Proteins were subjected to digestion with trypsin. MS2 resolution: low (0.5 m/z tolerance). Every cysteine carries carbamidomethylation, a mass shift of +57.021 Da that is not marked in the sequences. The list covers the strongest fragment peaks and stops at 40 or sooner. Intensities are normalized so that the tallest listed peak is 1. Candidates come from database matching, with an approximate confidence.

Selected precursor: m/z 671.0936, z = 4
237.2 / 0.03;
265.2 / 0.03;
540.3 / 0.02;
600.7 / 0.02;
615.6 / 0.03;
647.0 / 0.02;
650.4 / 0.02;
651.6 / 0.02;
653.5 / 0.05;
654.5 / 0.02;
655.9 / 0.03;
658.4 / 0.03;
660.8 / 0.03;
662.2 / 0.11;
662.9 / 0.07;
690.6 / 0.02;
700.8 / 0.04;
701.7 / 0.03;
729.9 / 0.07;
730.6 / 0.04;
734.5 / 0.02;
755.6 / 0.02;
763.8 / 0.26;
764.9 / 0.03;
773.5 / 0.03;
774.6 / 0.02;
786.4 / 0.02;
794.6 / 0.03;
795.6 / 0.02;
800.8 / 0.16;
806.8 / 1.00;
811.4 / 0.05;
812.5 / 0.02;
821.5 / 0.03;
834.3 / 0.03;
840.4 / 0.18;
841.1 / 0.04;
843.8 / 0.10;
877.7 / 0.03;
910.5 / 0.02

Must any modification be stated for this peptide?
Negative.

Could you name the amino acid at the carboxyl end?
Arginine [R].

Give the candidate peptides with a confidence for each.
YTETSAALNHNVDELLVGTIDHIR
Confidence: 0.99
Lower-ranked matches: nothing close

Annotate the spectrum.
[(540.3, "y4"), (811.4, "y7 +GTI"), (910.5, "y8 +V"), (763.8, "y21^3"), (806.8, "y22^3 +E"), (840.4, "y23^3 +T"), (265.2, "b2 +YT"), (651.6, "b12^2"), (773.5, "b14^2 +DE"), (237.2, "a2"), (812.5, "y7 isotope")]

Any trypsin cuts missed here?
No site was missed.

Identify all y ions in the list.
y4, y7, y8, y21, y22 and y23.

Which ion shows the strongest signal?
The peak at m/z 806.8 is y22^3: the last 22 residues (ETSAALNHNVDELLVGTIDHIR), charge 3+.